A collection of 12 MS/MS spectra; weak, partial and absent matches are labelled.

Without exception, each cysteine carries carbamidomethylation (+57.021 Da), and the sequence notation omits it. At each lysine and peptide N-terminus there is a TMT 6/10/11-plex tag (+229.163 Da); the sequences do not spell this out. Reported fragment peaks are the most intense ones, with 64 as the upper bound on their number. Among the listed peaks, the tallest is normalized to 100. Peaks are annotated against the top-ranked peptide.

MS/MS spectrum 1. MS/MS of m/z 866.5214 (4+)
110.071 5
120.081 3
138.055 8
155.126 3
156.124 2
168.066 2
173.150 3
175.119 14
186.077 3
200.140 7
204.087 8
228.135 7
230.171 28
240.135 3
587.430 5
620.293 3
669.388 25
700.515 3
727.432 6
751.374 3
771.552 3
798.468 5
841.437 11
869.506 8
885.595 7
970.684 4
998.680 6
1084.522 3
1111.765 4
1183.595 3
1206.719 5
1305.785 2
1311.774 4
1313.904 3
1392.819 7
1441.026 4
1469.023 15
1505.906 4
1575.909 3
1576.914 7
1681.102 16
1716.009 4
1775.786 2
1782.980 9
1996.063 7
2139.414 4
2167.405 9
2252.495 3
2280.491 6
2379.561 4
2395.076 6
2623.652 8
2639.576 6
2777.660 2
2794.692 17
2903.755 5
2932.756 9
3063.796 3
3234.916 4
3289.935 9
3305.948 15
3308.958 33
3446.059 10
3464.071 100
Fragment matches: 175.119 y1; 669.388 y5; 841.437 y7; 1084.522 y9; 1183.595 y10; 1782.980 y13; 587.430 b1; 700.515 b2; 771.552 b3; 885.595 b4; 998.680 b5; 1111.765 b6; 1469.023 b7; 1681.102 b9; 2167.405 b11; 2280.491 b12; 2379.561 b13; 2794.692 b17; 2777.660 b17-NH3; 970.684 a5; 1441.026 a7; 2139.414 a11; 2252.495 a12; 110.071 imm H; 230.171 whole tag
Proposed sequence: KIANLLKPDKEIVQDGDHMIIR
P(correct): 99%

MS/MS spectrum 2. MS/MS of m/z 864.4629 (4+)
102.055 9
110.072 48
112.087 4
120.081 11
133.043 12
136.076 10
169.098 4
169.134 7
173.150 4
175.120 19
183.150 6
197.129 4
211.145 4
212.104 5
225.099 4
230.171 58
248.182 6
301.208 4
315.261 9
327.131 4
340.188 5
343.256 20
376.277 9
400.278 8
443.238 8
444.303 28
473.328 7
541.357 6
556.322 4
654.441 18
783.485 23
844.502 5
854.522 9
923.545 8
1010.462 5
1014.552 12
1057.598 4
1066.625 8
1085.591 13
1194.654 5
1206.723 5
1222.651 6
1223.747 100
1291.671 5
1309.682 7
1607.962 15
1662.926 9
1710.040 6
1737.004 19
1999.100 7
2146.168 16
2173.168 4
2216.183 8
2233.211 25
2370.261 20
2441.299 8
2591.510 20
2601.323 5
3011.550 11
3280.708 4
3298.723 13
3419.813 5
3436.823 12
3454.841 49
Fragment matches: 175.120 y1; 443.238 y4; 556.322 y5; 1223.747 y9; 1607.962 y12; 1737.004 y13; 1999.100 y15; 2146.168 y16; 2233.211 y17; 2370.261 y18; 2441.299 y19; 2601.323 y20; 3011.550 y24; 343.256 b1; 444.303 b2; 541.357 b3; 654.441 b4; 783.485 b5; 854.522 b6; 1014.552 b7; 1085.591 b8; 1222.651 b9; 1309.682 b10; 3280.708 b25; 1206.723 y9-NH3; 2216.183 y17-NH3; 1291.671 b10-H2O; 315.261 a1; 1057.598 a8; 1194.654 a9; 3454.841 precursor; 183.150 PL-CO internal; 211.145 PL internal; 212.104 PN internal; 225.099 HS internal; 327.131 DPN internal; 340.188 PLE internal; 102.055 imm E; 110.072 imm H; 112.087 imm R-NH3; 120.081 imm F; 133.043 imm C(cam); 230.171 whole tag
Proposed sequence: LTPLEACAHSFFDELRDPNVKLPNGR
P(correct): 99%

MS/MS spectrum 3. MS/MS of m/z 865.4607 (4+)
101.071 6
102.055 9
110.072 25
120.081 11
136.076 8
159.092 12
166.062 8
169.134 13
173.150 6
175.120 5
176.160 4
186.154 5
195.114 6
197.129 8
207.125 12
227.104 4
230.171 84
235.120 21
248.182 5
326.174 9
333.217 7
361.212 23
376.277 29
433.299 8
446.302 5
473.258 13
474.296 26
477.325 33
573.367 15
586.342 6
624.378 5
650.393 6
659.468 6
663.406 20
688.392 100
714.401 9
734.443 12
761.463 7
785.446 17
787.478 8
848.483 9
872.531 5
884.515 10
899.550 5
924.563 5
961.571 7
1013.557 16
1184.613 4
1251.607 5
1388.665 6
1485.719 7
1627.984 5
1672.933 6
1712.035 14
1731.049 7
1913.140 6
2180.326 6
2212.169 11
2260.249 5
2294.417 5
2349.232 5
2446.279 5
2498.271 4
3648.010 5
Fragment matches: 376.277 y1; 477.325 y2; 663.406 y3; 734.443 y4; 848.483 y5; 961.571 y6; 2212.169 y14; 2349.232 y15; 2446.279 y16; 361.212 b1; 474.296 b2; 573.367 b3; 688.392 b4; 785.446 b5; 884.515 b6; 1013.557 b7; 2498.271 b17; 333.217 a1; 446.302 a2; 169.134 PV-CO internal; 197.129 PV internal; 207.125 PH-CO internal; 227.104 EP internal; 235.120 PH internal; 326.174 PVE internal; 101.071 imm Q; 102.055 imm E; 110.072 imm H; 120.081 imm F; 159.092 imm W; 230.171 whole tag
Proposed sequence: MIVDPVEPHGEMKFQWDLNAWTK
P(correct): 99%

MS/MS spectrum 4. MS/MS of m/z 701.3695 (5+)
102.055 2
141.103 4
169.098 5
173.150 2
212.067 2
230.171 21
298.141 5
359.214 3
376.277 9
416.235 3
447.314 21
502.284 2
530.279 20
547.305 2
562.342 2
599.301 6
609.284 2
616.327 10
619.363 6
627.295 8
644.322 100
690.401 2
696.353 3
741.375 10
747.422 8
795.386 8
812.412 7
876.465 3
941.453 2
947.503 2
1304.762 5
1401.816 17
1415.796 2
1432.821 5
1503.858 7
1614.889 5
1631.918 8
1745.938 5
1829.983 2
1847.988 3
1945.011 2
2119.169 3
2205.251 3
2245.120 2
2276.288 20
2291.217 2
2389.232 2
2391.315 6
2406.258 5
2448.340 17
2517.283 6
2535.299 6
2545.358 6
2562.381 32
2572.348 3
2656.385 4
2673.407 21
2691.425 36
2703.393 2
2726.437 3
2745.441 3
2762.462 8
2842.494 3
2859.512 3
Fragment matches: 376.277 y1; 447.314 y2; 562.342 y3; 619.363 y4; 690.401 y5; 747.422 y6; 876.465 y7; 947.503 y8; 1304.762 y9; 1432.821 y10; 1503.858 y11; 1631.918 y12; 1847.988 y14; 2205.251 y15; 2276.288 y16; 2391.315 y17; 2448.340 y18; 2562.381 y19; 2691.425 y20; 2762.462 y21; 2859.512 y22; 359.214 b1; 416.235 b2; 530.279 b3; 644.322 b4; 741.375 b5; 812.412 b6; 941.453 b7; 1415.796 y10-NH3; 1614.889 y12-NH3; 1829.983 y14-H2O; 2545.358 y19-NH3; 2673.407 y20-H2O; 2745.441 y21-NH3; 2842.494 y22-NH3; 627.295 b4-NH3; 795.386 b6-NH3; 502.284 a3; 616.327 a4; 141.103 PA-CO internal; 169.098 PA internal; 298.141 PAE internal; 102.055 imm E; 230.171 whole tag
Proposed sequence: EGNNPAENGDAKTDQAQKAEGAGDAK
P(correct): 99%

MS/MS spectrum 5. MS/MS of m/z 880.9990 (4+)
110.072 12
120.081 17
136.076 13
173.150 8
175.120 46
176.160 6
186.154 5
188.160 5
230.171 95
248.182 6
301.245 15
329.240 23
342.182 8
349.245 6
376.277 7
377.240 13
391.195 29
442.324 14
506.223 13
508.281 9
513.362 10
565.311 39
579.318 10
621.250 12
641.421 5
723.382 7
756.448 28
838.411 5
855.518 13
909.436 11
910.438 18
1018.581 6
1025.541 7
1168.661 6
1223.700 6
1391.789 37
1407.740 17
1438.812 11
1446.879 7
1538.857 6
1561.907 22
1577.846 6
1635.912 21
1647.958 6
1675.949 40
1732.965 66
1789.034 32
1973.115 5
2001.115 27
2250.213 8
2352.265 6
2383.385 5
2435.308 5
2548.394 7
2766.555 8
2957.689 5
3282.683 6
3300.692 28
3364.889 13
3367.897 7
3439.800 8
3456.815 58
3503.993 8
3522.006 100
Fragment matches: 175.120 y1; 565.311 y5; 1223.700 y9; 1391.789 y11; 1538.857 y12; 1635.912 y13; 1732.965 y14; 329.240 b1; 442.324 b2; 513.362 b3; 641.421 b4; 756.448 b5; 855.518 b6; 1018.581 b7; 1446.879 b9; 1561.907 b10; 1675.949 b11; 1789.034 b12; 301.245 a1; 1647.958 a11; 342.182 PPF internal; 506.223 QDVY internal; 120.081 imm F; 136.076 imm Y; 230.171 whole tag
Proposed sequence: VLAQDVYAKDNLPPFPASVKDGYAVR
P(correct): 99%

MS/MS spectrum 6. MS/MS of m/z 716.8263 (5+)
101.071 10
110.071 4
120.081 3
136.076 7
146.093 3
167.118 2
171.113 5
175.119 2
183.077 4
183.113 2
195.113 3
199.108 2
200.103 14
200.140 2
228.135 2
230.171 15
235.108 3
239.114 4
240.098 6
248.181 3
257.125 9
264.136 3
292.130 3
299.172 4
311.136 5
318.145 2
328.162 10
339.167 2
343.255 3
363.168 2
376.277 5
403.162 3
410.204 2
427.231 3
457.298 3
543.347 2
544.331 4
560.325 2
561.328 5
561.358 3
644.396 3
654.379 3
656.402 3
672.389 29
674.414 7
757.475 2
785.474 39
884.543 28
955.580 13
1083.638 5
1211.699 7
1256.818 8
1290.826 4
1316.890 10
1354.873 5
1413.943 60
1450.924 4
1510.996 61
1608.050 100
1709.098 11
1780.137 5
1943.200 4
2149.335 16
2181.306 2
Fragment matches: 376.277 y1; 1316.890 y5; 1413.943 y6; 1510.996 y7; 1608.050 y8; 1709.098 y9; 1780.137 y10; 1943.200 y11; 343.255 b1; 457.298 b2; 544.331 b3; 672.389 b4; 785.474 b5; 884.543 b6; 955.580 b7; 1083.638 b8; 1211.699 b9; 2181.306 y13-H2O; 654.379 b4-H2O; 644.396 a4; 757.475 a5; 167.118 PP-CO internal; 171.113 VA internal; 195.113 PP internal; 199.108 TP internal; 200.103 AQ internal; 200.140 QV-CO internal; 228.135 QV internal; 235.108 YA internal; 257.125 QQ internal; 264.136 QY-CO internal; 292.130 QY internal; 299.172 VAQ internal; 328.162 AQQ internal; 363.168 QYA internal; 427.231 VAQQ internal; 101.071 imm Q; 136.076 imm Y; 230.171 whole tag
Proposed sequence: INSQLVAQQVAQQYATPPPPKKEK
P(correct): 99%

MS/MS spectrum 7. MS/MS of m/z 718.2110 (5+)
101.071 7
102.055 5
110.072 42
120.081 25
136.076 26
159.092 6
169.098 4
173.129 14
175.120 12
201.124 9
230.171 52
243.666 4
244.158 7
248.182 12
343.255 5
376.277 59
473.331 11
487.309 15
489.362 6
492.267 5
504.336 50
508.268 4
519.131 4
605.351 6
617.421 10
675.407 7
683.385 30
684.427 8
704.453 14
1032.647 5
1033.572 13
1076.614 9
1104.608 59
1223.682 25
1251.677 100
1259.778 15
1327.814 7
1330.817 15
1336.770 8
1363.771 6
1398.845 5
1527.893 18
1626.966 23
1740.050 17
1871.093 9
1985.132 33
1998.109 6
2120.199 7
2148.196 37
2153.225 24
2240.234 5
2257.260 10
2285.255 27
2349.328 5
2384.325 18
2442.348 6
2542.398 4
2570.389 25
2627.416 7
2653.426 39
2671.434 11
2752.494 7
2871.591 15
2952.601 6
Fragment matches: 376.277 y1; 504.336 y2; 617.421 y3; 704.453 y4; 684.427 b5; 1327.814 b9; 1398.845 b10; 1527.893 b11; 1626.966 b12; 1740.050 b13; 1871.093 b14; 1985.132 b15; 2148.196 b16; 2285.255 b17; 2384.325 b18; 2570.389 b20; 2671.434 b21; 487.309 y2-NH3; 244.158 y2-NH3²⁺; 2653.426 b21-H2O; 2752.494 b22-H2O; 2952.601 b24-H2O; 2120.199 a16; 2257.260 a17; 2542.398 a20; 173.129 TV-CO internal; 201.124 TV internal; 101.071 imm Q; 102.055 imm E; 110.072 imm H; 136.076 imm Y; 230.171 whole tag
Proposed sequence: GLLNGASQKAEVIMNYHVGETVLSLQK
P(correct): 99%

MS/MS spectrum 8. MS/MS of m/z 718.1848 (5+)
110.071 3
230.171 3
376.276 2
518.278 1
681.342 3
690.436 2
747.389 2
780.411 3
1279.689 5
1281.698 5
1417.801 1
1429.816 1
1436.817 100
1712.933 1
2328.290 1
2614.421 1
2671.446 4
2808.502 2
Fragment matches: 1429.816 y10; 1712.933 y13; 2328.290 y17; 518.278 b3; 681.342 b4; 780.411 b5; 110.071 imm H; 230.171 whole tag
Proposed sequence: NSSYVHGGLDSNGKPADAVYGQKEIHR
P(correct): 60%

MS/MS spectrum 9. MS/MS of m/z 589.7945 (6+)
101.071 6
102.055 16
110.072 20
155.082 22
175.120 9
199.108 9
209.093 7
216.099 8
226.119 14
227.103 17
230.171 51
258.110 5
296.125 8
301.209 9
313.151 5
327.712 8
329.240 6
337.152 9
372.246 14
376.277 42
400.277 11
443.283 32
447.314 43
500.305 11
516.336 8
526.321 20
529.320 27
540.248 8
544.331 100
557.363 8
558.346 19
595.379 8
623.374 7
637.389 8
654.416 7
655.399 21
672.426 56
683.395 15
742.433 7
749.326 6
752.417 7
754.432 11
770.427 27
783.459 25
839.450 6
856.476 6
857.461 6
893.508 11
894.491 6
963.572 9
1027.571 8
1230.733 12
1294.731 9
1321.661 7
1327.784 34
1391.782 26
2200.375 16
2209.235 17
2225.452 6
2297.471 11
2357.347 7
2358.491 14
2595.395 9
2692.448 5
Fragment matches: 175.120 y1; 1027.571 y6; 1294.731 y9; 1391.782 y10; 329.240 b1; 400.277 b2; 529.320 b3; 683.395 b5; 754.432 b6; 963.572 y6-CH4SO; 1230.733 y9-CH4SO; 1327.784 y10-CH4SO; 655.399 a5; 102.055 imm E; 110.072 imm H; 230.171 whole tag
Proposed sequence: VAEPGAEATSSTGEESGSEHPPAVPM[Oxidation]HNKR
P(correct): 90%

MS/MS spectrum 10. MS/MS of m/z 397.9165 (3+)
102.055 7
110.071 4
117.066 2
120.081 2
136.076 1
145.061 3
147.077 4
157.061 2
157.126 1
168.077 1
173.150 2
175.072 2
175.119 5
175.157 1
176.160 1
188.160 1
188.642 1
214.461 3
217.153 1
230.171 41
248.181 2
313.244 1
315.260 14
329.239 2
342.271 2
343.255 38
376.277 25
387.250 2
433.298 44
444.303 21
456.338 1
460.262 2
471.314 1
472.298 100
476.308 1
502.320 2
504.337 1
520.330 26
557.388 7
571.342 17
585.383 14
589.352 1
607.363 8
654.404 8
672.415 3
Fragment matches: 376.277 y1; 188.642 y1²⁺; 433.298 y2; 217.153 y2²⁺; 520.330 y3; 607.363 y4; 343.255 b1; 472.298 b2; 585.383 b3; 672.415 b4; 502.320 y3-H2O; 589.352 y4-H2O; 654.404 b4-H2O; 315.260 a1; 444.303 a2; 557.388 a3; 117.066 SG-CO internal; 145.061 SG internal; 147.077 SS-CO internal; 157.061 SS-H2O internal; 175.072 SS internal; 102.055 imm E; 230.171 whole tag
Proposed sequence: LEISSGK
P(correct): 50%
Not ruled out: LELSSGK, 50%

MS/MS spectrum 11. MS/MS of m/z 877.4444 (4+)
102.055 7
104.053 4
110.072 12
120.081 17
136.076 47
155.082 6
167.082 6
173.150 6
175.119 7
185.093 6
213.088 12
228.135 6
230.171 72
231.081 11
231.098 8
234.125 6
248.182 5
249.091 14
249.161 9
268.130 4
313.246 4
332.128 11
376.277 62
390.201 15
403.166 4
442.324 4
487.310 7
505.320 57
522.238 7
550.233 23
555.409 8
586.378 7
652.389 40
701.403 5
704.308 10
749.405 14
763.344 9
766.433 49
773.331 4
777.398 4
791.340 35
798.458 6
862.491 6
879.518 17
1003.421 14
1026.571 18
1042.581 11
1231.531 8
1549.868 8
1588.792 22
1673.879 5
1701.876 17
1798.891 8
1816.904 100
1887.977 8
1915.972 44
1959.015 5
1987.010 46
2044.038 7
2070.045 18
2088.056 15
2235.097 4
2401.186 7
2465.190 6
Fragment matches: 376.277 y1; 505.320 y2; 652.389 y3; 766.433 y4; 879.518 y5; 1042.581 y6; 390.201 b1; 550.233 b2; 704.308 b4; 791.340 b5; 1003.421 b7; 1231.531 b9; 1588.792 b10; 1701.876 b11; 1816.904 b12; 1915.972 b13; 1987.010 b14; 2088.056 b15; 2235.097 b16; 2465.190 b18; 487.310 y2-H2O; 749.405 y4-NH3; 862.491 y5-NH3; 773.331 b5-H2O; 1798.891 b12-H2O; 2070.045 b15-H2O; 2401.186 b18-CH4SO; 522.238 a2; 763.344 a5; 1673.879 a11; 1887.977 a13; 1959.015 a14; 155.082 PG internal; 167.082 SP-H2O internal; 185.093 SP internal; 213.088 PD internal; 228.135 LN internal; 231.081 TM[Oxidation]-H2O internal; 231.098 TE internal; 249.091 TM[Oxidation] internal; 586.378 IDK internal; 701.403 DIDK internal; 798.458 PDIDK internal; 102.055 imm E; 104.053 imm M; 120.081 imm F; 136.076 imm Y; 230.171 whole tag
Proposed sequence: CCPGSPDIDKLDVATM[Oxidation]TEYLNFEK
P(correct): 99%

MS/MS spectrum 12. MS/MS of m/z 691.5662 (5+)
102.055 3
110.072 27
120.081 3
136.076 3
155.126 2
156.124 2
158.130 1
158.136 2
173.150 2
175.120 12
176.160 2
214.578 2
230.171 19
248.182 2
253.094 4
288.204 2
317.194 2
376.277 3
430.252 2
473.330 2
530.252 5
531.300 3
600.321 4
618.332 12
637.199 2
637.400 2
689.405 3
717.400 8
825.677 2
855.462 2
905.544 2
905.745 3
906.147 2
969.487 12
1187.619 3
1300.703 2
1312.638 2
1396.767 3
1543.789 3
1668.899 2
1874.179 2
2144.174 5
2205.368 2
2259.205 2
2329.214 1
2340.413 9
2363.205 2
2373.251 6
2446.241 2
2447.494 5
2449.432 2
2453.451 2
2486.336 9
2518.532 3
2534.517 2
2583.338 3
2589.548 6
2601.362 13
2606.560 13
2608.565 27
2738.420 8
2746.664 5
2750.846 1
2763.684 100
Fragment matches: 175.120 y1; 530.252 y4; 1187.619 y8; 1300.703 y9; 1543.789 y11; 430.252 b2; 531.300 b3; 618.332 b4; 717.400 b5; 969.487 b7; 1668.899 b11; 2583.338 y18-NH3; 600.321 b4-H2O; 1396.767 b19-NH3²⁺; 689.405 a5; 102.055 imm E; 110.072 imm H; 230.171 whole tag
Proposed sequence: EATSVHDLNDKLENEIANKDSMHR
P(correct): 90%

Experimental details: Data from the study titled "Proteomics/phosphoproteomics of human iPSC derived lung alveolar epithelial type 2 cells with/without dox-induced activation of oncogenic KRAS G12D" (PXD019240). Organism: Homo sapiens. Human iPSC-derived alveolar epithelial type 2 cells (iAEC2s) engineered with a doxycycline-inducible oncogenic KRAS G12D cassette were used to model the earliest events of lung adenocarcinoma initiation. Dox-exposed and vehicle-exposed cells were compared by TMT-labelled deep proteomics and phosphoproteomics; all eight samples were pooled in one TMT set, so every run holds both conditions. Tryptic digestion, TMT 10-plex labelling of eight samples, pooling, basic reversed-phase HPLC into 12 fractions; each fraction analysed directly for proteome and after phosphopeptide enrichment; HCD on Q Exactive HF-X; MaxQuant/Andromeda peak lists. Proteolytic enzyme: trypsin. MS used: Q Exactive HF-X. Charge deconvolution was applied to those fragments whose charge was readable.